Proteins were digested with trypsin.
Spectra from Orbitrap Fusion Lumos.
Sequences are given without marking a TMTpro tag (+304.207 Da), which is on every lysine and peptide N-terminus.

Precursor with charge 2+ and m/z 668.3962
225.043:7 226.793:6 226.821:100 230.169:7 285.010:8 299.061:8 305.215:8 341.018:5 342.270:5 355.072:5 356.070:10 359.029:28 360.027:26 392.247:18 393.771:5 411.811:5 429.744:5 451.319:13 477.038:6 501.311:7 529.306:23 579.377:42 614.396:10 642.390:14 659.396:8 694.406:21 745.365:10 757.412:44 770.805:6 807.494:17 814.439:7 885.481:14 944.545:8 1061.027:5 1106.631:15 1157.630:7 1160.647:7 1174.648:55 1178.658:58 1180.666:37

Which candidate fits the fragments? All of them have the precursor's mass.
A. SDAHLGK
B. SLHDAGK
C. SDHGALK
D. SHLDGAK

D, sequence SHLDGAK. Matching the b and y ions to the spectrum gives 4 for A, 8 for B, 4 for C and 11 for D.

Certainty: 99%
Identified fragments: cleaved tag = 305.215; b1 = 392.247; y1 = 451.319; a2 = 501.311; b2 = 529.306; y3 = 579.377; a3 = 614.396; b3 = 642.390; precursor-H2O 2+ = 659.396; y4 = 694.406; b4 = 757.412; y5 = 807.494; b5 = 814.439; b6 = 885.481; y6 = 944.545